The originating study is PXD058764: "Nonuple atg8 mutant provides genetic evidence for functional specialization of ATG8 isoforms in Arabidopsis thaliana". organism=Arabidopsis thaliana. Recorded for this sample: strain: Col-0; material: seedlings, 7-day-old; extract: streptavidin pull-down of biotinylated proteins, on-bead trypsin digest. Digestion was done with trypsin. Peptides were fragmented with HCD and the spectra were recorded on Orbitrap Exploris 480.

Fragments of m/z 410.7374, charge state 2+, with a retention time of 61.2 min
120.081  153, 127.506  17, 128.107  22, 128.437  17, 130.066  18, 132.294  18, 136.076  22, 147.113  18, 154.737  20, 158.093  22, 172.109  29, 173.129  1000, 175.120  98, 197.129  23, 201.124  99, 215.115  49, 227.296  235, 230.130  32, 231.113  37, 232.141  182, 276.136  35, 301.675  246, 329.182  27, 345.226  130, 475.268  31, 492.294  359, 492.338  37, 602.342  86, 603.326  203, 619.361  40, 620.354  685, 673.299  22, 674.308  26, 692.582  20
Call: SIQFLGR, 50% / SLQFLGR, 50%
Leucine and isoleucine cannot be told apart here.
Measured neutral mass: 819.460 Da
Peak labels for the first candidate:
120.081  153 immonium F, 127.506  17 unknown, 128.107  22 unknown, 128.437  17 unknown, 130.066  18 unknown, 132.294  18 unknown, 136.076  22 unknown, 147.113  18 unknown, 154.737  20 unknown, 158.093  22 y1-NH3, 172.109  29 unknown, 173.129  1000 a2, 175.120  98 y1, 197.129  23 unknown, 201.124  99 b2, 215.115  49 y2-NH3, 227.296  235 unknown, 230.130  32 unknown, 231.113  37 unknown, 232.141  182 y2, 276.136  35 internal-QF, 301.675  246 unknown, 329.182  27 b3, 345.226  130 y3, 475.268  31 y4-NH3, 492.294  359 y4, 492.338  37 unknown, 602.342  86 unknown, 603.326  203 y5-NH3, 619.361  40 unknown, 620.354  685 y5, 673.299  22 unknown, 674.308  26 unknown, 692.582  20 unknown